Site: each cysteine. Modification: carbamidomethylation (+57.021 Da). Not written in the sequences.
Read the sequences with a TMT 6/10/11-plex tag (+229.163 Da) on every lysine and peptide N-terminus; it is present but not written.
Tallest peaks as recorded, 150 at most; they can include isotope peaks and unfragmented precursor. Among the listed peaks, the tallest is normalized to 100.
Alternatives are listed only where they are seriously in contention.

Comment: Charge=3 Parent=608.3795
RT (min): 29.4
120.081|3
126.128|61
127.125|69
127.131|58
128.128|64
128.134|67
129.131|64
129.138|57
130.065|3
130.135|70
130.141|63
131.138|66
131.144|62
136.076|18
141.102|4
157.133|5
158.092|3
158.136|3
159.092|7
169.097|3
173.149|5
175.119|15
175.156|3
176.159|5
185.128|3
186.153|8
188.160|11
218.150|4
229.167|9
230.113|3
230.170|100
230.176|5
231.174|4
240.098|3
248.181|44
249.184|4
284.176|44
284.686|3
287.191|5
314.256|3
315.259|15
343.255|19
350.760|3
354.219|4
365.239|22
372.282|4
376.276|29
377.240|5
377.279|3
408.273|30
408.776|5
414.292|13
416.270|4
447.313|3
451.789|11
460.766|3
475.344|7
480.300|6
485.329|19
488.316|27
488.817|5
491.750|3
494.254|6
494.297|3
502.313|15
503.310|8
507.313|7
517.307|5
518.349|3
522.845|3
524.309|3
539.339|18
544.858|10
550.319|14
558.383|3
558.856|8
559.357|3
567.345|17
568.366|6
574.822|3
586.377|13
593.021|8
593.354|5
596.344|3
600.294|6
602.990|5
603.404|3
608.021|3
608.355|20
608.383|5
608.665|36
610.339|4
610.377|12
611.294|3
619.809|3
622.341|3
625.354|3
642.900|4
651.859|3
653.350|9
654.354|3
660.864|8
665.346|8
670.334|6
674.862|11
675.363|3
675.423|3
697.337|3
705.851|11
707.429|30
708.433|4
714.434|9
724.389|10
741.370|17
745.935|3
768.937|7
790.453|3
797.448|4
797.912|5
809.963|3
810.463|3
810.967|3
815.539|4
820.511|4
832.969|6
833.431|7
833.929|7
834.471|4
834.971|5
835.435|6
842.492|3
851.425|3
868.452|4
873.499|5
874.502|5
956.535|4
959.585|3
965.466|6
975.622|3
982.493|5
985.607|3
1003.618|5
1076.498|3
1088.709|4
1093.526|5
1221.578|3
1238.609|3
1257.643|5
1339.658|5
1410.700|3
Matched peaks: tag ion = 230.170, reporter ion = 130.135, reporter ion = 127.125, reporter ion = 128.134, reporter ion = 131.138, reporter ion = 128.128, reporter ion = 129.131, reporter ion = 130.141, reporter ion = 131.144, reporter ion = 126.128, reporter ion = 127.131, reporter ion = 129.138, y4 = 707.429, b3 2+ = 408.273, y1 = 376.276, b1 = 343.255, Imm-Y = 136.076, y2 = 539.339, a1 = 315.259, b5 2+ = 502.313, y3 = 610.377, b4 2+ = 451.789, b6 2+ = 558.856, b5 = 1003.618, parent 3+ = 608.383, b3 2+ M+1 = 408.776, y5 = 820.511, b8 2+ = 642.900, y4 M+1 = 708.433, b3 = 815.539, tag ion M+1 = 231.174, y4 2+ = 354.219, a5 = 975.622, b2 2+ = 350.760, y1 M+1 = 377.279, b5-H2O = 985.607, y9 3+ = 494.297, b6 2+ M+1 = 559.357
Peptide: IKDSTLPAYK
Confidence in the match: 99%
Modifications: only the fixed ones; Elemental formula: C76[13C]12H146N15[15N]3O22; Calculated mass: 1822.1173 Da; Precursor mass error: -0.3 ppm; Share of listed intensity explained: 58%; Bond coverage: 9 of 9; Protein: Large ribosomal subunit protein uL3m (Mrpl3, P18665); Residues: 298-307; Organism: Rattus norvegicus

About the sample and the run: The analysed material came from Rattus norvegicus. Sample details: material: whole brain. Digestion of the proteins employed trypsin. Mass spectrometer Orbitrap Fusion, fragmentation HCD.